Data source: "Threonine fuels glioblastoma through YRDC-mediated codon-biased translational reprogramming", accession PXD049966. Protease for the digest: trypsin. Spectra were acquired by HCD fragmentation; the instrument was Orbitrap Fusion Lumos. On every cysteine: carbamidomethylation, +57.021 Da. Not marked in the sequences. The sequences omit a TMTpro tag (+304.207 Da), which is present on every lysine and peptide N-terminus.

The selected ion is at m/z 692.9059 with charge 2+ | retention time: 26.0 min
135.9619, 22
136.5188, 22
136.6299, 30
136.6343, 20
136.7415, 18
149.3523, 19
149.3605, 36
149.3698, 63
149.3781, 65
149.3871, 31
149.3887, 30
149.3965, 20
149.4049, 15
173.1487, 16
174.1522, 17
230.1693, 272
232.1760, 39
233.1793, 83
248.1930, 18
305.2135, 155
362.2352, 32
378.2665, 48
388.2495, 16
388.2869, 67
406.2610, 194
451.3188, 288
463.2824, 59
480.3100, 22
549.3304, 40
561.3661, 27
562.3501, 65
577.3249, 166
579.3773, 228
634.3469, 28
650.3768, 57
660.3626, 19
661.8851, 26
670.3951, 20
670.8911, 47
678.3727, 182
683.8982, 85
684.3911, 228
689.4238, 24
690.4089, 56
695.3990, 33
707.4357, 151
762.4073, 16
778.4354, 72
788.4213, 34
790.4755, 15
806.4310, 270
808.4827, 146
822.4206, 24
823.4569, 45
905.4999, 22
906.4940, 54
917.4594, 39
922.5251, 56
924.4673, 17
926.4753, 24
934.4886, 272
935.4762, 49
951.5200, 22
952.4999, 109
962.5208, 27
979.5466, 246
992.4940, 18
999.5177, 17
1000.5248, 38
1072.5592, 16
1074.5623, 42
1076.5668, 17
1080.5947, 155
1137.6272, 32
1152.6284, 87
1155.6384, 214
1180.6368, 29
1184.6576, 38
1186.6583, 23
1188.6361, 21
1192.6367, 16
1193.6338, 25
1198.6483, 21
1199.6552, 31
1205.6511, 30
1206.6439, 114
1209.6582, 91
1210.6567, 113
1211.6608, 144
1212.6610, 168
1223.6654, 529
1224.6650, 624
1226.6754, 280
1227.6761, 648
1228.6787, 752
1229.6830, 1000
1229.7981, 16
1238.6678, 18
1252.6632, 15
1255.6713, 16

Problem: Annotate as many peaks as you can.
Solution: y(1) +K 451.32 | y(2) +Q 579.38 | y(3) +Q 707.44 | y(4) +T 808.48 | y(5) +N 922.53 | y(6) +G 979.55 | b(1) +T 406.26 | b(2) +G 463.28 | b(3) +N 577.32 | b(4) +T 678.37 | b(5) +Q 806.43 | b(6) +Q 934.49 | y(2)-H2O 561.37 | y(2)-NH3 562.35 | y(3)-H2O 689.42 | y(3)-NH3 690.41 | y(4)-H2O 790.48 | y(5)-NH3 905.50 | y(6)-NH3 962.52 | b(4)-H2O 660.36 | b(5)-H2O 788.42 | b(6)-NH3 917.46 | a(1) 378.27 | a(3) 549.33 | a(4) 650.38 | a(5) 778.44 | a(6) 906.49 | parent-H2O^2 683.90 | parent-NH3^2 684.39 | whole tag 305.21

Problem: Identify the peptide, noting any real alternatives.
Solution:
#1 TGNTQQK (99%)

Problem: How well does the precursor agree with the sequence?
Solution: The calculated m/z comes out at 692.9056, for an error of +0.4 ppm.